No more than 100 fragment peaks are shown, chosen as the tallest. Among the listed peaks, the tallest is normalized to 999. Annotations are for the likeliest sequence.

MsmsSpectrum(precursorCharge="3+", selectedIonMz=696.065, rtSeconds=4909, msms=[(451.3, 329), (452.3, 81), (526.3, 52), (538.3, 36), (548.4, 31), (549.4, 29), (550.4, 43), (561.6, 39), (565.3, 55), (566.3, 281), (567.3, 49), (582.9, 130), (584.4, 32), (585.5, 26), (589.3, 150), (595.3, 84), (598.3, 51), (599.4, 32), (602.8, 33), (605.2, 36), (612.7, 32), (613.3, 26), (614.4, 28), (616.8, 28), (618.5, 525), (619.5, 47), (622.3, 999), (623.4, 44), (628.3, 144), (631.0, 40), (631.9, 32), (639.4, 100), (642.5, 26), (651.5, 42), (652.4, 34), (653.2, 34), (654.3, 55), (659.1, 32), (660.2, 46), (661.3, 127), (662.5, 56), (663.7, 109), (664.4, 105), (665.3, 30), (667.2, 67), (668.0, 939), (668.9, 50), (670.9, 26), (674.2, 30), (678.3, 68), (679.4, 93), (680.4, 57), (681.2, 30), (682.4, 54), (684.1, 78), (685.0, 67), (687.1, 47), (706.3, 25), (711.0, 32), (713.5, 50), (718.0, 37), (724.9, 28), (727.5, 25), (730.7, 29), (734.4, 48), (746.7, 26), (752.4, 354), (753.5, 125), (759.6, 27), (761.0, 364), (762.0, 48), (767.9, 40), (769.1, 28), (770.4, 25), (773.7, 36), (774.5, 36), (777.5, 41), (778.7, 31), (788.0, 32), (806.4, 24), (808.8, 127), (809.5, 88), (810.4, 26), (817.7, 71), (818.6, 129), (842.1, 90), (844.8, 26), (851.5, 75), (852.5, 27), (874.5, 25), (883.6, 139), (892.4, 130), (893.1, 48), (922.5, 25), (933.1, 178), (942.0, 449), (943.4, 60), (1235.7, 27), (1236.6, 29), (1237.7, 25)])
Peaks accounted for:
451.3,y1 +K(tmtpro)
566.3,y2 +D
752.4,y3 +W
851.5,y4 +V
922.5,y5 +A
678.3,b4
582.9,b8^2+
1235.7,b9 +A
618.5,b9^2+
668.0,b10^2+ +V
761.0,b11^2+ +W
661.3,b4-NH3
818.6,b12^2+ or y12-H2O^2+
452.3,y1 isotope
567.3,y2 isotope
753.5,y3 isotope
852.5,y4 isotope
Possible peptides:
1) (tmtpro)-QTSGPLYLAVWDK(tmtpro) [0.90]
Modifications: a TMTpro tag on the N-terminus and a TMTpro tag on K13
Intensity explained: 40%
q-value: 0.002

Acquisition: Sample: Homo sapiens. Experimental condition: material: retina (macular punch inferior to fovea); mixed in multiplex: post-mortem interval 12 h and 18 h, 7 donors; fraction: high pH fraction 32% acetonitrile. Proteins were proteolysed with trypsin. The instrument was Orbitrap Eclipse, and the fragmentation method was CID. Fragment m/z values are accurate only to about 0.5.